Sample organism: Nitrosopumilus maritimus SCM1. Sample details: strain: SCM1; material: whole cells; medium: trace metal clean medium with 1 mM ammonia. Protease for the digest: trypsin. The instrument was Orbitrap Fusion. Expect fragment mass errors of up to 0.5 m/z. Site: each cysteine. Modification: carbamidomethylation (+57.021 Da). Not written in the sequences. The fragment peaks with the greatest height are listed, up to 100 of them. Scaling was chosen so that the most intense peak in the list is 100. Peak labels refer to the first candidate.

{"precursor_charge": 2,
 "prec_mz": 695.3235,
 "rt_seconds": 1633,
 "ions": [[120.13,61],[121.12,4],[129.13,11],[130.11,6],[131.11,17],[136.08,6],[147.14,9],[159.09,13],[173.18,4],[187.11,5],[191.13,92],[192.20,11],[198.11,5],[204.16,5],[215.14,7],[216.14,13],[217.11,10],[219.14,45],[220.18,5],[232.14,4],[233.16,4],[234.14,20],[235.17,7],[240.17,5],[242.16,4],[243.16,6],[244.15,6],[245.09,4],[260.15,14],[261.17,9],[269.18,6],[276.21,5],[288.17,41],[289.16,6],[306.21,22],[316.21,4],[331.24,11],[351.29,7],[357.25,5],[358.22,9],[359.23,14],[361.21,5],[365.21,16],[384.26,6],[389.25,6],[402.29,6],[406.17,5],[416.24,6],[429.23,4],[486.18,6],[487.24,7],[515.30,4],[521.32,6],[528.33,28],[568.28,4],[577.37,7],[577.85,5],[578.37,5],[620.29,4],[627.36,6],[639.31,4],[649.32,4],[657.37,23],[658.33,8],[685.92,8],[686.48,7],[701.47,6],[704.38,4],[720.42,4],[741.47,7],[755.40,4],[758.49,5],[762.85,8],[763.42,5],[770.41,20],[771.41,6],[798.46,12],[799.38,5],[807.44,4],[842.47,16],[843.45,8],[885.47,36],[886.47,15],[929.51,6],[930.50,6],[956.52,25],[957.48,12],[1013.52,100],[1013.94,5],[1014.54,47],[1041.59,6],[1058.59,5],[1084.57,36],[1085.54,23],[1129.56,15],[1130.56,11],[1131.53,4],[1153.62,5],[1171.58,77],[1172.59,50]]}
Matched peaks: immonium F at 120.13, y1-H2O at 129.13, immonium Y at 136.08, y1 at 147.14, a2 at 191.13, y2-H2O at 216.14, b2 at 219.14, y2 at 234.14, b3-H2O at 288.17, b3 at 306.21, b4-H2O at 359.23, y3 at 365.21, a5 at 406.17, b5-H2O at 416.24, b6-H2O at 487.24, y4 at 528.33, b7 at 620.29, y5-H2O at 639.31, y5 at 657.37, y5 iso1 at 658.33, y6 at 770.41, y6 iso1 at 771.41, y7 at 885.47, y7 iso1 at 886.47, y8 at 956.52, y8 iso1 at 957.48, y9 at 1013.52, y10 at 1084.57, y10 iso1 at 1085.54, y11-H2O at 1153.62, y11 at 1171.58, y11 iso1 at 1172.59
Ranking:
1) AFSAGADIEYMSK, near certain, 99%
Mods: none; Error: +3.0 ppm; Intensity explained: 63%; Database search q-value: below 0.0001; Protein match: Enoyl-CoA hydratase/isomerase (Nmar_1308, A9A2G5); Residues the ladder does not order: A1-F2